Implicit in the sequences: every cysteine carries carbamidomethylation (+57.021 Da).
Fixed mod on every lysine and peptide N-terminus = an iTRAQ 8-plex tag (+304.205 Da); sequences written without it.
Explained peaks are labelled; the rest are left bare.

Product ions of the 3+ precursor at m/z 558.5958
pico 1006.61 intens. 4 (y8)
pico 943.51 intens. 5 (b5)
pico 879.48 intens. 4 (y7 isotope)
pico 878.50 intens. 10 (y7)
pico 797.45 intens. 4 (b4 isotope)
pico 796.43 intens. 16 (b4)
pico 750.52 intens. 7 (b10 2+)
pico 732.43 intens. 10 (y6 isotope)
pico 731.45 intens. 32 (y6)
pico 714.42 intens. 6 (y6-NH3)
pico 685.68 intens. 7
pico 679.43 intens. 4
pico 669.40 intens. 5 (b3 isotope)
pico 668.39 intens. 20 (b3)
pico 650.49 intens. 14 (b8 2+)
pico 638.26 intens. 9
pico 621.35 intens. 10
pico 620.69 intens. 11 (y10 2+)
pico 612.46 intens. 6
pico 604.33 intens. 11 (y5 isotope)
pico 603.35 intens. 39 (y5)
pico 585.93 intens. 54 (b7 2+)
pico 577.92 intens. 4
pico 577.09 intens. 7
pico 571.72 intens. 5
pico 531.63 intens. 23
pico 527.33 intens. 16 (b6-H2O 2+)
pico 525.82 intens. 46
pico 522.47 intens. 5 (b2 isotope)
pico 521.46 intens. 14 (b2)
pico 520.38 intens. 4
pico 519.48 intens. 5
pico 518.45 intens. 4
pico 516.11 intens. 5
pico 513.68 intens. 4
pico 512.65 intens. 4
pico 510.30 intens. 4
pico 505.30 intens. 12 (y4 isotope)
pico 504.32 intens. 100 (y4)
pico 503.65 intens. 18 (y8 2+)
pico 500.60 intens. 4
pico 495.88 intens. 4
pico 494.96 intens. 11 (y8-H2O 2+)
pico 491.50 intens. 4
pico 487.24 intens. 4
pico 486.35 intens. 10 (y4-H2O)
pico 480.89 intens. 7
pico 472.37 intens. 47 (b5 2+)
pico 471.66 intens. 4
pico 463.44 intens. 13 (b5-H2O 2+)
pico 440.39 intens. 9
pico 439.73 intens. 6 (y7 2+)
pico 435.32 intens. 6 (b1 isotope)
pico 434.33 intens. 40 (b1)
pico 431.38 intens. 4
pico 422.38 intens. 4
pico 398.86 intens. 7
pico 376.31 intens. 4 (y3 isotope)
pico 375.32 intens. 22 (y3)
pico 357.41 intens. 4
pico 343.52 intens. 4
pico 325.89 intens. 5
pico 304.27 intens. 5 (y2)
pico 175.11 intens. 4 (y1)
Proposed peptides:
* ESM[+15.9949]QM[+15.9949]QVEAER (0.99)
Bonds covered: 10 of 10
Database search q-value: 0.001
Protein: Stomatin-like protein 2, mitochondrial (Stoml2, Q4FZT0)
Position in protein: 188-198
Order not shown by the fragments: none

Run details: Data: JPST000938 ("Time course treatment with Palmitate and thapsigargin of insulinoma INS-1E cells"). Organism: Rattus rattus. Conditions of this sample: material: INS-1E insulinoma cells; strain: INS-1E. Proteins were cut into peptides with trypsin. The instrument in this experiment was LTQ Orbitrap Velos; ions were fragmented by CID. Expect fragment mass errors of up to 0.5 m/z.